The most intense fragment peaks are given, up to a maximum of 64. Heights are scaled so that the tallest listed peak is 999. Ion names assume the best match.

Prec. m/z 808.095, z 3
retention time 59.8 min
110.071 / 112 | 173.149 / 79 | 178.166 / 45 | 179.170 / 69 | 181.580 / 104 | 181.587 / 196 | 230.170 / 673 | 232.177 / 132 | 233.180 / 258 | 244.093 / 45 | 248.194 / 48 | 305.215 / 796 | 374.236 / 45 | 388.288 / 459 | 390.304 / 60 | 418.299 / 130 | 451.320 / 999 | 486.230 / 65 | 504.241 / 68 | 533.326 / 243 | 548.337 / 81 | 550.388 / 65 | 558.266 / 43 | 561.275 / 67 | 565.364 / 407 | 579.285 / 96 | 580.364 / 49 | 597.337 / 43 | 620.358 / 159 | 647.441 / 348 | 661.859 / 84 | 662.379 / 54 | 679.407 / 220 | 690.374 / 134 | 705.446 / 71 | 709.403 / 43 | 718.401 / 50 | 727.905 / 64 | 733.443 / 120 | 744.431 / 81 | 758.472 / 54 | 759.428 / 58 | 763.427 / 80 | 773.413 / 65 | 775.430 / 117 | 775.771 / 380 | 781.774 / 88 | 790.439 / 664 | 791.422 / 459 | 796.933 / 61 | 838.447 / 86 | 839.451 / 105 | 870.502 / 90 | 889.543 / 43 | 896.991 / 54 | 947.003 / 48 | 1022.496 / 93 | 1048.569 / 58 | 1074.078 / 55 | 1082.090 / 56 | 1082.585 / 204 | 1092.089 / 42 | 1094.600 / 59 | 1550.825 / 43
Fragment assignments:
mz,ion
451.320,y1 +K[TMTpro]
580.364,y2 +E
709.403,y3 +E
838.447,y4 +E
418.299,b1 +[TMTpro]-I
533.326,b2 +D
620.358,b3 +S
733.443,b4 +I
870.502,b5 +H
1022.496,y6-H3PO4
727.905,y7-H3PO4++
390.304,a1
705.446,a4
775.430,prec-H3PO4+++
110.071,immonium H
305.215,cleaved tag
Hits: {"[TMTpro]-IDSIHK[TMTpro]S[Phospho]DEEEK[TMTpro]": "99%"}
Modified residues: a TMTpro tag on the N-terminus, a TMTpro tag on K6, phosphorylation on S7 and a TMTpro tag on K12 | Chemical formula: C83[13C]21H172N19[15N]6O37P | Theoretical neutral mass: 2421.2610 Da | Matched intensity: 32% | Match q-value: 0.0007 | From protein: Uncharacterized protein (PF3D7_1026600, Q8IJD6) | Location: 1273-1284 | Species: Plasmodium falciparum | Measured neutral mass: 2421.263 Da | Order not shown by the fragments: K6-D8

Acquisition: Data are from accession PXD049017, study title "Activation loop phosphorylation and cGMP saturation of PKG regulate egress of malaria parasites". In terms of species, the sample is from Plasmodium falciparum 3D7. Protease used: trypsin. Instrument = Orbitrap Eclipse; fragmentation = HCD.